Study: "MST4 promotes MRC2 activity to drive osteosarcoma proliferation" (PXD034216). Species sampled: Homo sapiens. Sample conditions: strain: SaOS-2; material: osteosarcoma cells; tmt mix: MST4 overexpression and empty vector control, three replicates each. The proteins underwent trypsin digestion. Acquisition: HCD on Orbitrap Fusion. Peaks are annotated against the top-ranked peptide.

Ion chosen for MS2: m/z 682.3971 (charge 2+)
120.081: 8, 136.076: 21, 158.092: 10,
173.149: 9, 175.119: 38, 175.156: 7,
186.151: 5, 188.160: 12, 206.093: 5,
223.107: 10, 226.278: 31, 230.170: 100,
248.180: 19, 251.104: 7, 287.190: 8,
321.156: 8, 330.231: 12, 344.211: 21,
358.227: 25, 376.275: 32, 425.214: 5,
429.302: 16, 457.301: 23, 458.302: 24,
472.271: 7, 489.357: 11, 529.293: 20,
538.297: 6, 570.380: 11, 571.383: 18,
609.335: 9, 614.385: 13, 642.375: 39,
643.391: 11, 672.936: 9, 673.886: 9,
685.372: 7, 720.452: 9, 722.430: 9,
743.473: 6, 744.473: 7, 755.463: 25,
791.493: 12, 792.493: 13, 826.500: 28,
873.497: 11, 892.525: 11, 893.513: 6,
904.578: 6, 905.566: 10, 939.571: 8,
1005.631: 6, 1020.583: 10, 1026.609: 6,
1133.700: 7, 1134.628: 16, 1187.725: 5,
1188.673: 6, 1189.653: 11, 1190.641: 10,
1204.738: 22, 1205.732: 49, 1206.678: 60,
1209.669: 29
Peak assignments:
mz,ion
230.170,intact tag
642.375,b(4)
175.119,y(1)
826.500,b(6)
755.463,b(5)
136.076,immonium Y
344.211,b(1)
529.293,b(3)
614.385,a(4)
892.525,y(8)
1020.583,y(9)
158.092,y(1)-NH3
673.886,precursor-NH3++
609.335,y(5)
939.571,b(7)
321.156,y(2)-NH3
472.271,b(2)
1026.609,b(8)
538.297,y(4)
425.214,y(3)
Leading candidate: (tmt)-NQGIIALSYR
Probability correct: 99%
PTMs: a TMT 6/10/11-plex tag on the N-terminus | Matched intensity: 38% | Bonds covered: 9 of 9 | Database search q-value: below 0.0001 | Protein's organism: Homo sapiens | Observed mass: 1362.780 Da | Order not shown by the fragments: none